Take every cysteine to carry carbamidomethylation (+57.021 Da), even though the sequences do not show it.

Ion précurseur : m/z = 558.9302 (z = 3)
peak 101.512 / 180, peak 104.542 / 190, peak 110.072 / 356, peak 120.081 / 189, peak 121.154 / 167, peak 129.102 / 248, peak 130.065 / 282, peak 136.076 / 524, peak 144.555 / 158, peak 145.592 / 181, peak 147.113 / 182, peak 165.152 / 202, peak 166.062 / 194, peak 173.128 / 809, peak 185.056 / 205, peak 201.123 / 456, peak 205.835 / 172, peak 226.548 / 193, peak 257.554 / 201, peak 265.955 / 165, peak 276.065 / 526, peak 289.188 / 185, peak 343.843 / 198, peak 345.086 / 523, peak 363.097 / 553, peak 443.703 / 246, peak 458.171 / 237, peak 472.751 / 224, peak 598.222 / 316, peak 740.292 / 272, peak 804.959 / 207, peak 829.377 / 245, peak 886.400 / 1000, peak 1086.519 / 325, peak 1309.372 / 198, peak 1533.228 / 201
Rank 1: CDSIISIGGGSSHDAAK
ID confidence: 90%
Calculated monoisotopic mass: 1673.7679 Da
Error: +0.5 ppm
Explained intensity: 47%
Bonds covered: 7 of 16
Explained peaks: 147.113: y1, 289.188: y3, 829.377: y9, 886.400: y10, 443.703: y10++, 1086.519: y12, 276.065: b2, 363.097: b3, 129.102: y1-H2O, 201.123: y2-NH3, 345.086: b3-H2O, 458.171: b4-H2O, 110.072: H immonium

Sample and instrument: The peptides result from digestion with trypsin. MS/MS on Q Exactive, fragmentation by HCD.